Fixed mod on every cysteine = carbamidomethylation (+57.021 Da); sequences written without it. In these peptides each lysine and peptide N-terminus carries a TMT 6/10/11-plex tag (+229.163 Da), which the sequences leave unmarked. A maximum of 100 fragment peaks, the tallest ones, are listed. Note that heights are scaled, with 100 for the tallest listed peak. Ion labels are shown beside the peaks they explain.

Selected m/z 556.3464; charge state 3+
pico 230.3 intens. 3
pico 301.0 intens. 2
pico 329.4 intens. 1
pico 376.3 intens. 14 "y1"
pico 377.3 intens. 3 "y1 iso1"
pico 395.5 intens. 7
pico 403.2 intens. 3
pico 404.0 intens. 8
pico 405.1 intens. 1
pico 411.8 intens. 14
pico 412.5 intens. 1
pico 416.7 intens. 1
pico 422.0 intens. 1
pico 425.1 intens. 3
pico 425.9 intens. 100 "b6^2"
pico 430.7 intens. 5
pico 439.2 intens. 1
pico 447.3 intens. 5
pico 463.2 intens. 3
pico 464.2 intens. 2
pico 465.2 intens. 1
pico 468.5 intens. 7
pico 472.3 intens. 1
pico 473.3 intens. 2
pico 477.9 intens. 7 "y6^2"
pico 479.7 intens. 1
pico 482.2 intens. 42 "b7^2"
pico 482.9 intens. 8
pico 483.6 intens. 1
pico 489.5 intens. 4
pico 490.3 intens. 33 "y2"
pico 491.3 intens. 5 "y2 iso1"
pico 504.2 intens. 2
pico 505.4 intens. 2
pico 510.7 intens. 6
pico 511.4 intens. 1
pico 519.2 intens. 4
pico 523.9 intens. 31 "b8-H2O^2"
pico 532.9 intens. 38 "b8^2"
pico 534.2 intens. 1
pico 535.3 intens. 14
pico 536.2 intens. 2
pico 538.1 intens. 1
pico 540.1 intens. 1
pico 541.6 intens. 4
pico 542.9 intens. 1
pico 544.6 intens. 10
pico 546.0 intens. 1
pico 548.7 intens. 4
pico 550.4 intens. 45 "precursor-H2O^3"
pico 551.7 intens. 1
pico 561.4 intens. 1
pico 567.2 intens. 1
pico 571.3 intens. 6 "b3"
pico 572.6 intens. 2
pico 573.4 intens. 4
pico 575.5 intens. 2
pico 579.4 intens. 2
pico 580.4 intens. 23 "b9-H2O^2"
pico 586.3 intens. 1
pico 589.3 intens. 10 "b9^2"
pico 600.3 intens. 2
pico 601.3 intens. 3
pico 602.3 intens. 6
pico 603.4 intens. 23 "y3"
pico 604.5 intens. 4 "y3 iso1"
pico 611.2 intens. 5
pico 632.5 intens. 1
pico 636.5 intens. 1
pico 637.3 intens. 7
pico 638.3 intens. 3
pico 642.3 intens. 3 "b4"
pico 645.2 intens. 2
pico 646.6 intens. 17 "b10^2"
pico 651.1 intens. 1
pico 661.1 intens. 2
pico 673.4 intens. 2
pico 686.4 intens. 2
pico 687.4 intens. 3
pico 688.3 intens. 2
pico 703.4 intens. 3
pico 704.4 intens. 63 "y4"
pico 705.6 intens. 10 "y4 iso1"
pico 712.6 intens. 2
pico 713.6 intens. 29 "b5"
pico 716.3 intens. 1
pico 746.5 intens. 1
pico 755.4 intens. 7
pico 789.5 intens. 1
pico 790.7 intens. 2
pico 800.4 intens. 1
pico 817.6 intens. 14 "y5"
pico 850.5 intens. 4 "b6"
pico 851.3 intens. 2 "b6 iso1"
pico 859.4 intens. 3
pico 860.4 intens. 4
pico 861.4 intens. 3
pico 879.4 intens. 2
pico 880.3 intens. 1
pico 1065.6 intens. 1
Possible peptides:
* VLEAAHITLNK 99%
Modified residues: only the fixed ones
Error: -0.6 ppm
Explained intensity: 70%
Bond coverage: 8 of 10
Protein: Serine hydroxymethyltransferase (PAPYR_1430, M4QUY1)
Position in protein: 374-384
Protein's organism: Paratrimastix pyriformis
Observed mass: 1666.017 Da

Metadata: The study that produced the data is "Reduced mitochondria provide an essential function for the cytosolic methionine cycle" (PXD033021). Source species: Paratrimastix pyriformis. Sample details: material: cells; tmt channels: differential centrifugation subcellular fractions (LOPIT). The digest was prepared with trypsin. Tandem mass spectra were obtained on Orbitrap Fusion by means of CID fragmentation. The fragment scans are low resolution (about ±0.5 m/z).